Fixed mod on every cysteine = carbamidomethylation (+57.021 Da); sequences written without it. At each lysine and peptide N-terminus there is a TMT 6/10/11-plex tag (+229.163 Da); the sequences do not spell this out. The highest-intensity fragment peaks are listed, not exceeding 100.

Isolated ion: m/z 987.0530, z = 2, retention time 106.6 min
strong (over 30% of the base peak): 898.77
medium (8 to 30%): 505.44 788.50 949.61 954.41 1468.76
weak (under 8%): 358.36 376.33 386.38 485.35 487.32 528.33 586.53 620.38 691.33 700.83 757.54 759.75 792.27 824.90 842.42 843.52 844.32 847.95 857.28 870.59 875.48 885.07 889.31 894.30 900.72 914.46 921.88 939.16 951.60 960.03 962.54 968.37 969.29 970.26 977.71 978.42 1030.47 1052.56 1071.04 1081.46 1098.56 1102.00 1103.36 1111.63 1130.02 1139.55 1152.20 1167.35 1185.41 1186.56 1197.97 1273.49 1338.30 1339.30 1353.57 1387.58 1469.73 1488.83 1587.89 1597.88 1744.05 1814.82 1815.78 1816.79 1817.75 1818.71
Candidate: GVVTNGLDLSPADEK
Confidence: 0.99
Next best: none in contention
Mods: only the fixed ones
Elemental formula: C80[13C]8H147N19[15N]2O29
Calculated monoisotopic mass: 1972.0883 Da
Error: +1.6 ppm
Intensity explained: 24%
Protein match: Neurofilament medium polypeptide (NEFM, P07197)
Species: Homo sapiens
Neutral mass: 1972.091 Da
Order not shown by the fragments: G1-V2, N5-G6, D8-L9, P11-D13
Annotated peaks: 788.50 = y5, 505.44 = y2, 1468.76 = b13, 1098.56 = b9, 875.48 = y6, 1488.83 = y12, 485.35 = b3, 870.59 = b7, 386.38 = b2, 968.37 = b8-NH3, 757.54 = b6, 1469.73 = b13 iso1, 1387.58 = y11, 376.33 = y1, 969.29 = b8-NH3 iso1

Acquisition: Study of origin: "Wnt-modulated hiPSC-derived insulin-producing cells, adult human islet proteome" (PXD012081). Sample source (organism): Homo sapiens. Sample details: run type: fraction series; material: hiPSC-derived pancreatic endocrine cells and adult pancreatic islets (mixed in TMT pool); extract: basic pH reversed-phase peptide fraction. The proteins underwent trypsin digestion. The instrument in this experiment was Orbitrap Fusion; ions were fragmented by CID. MS2 resolution: low (0.5 m/z tolerance).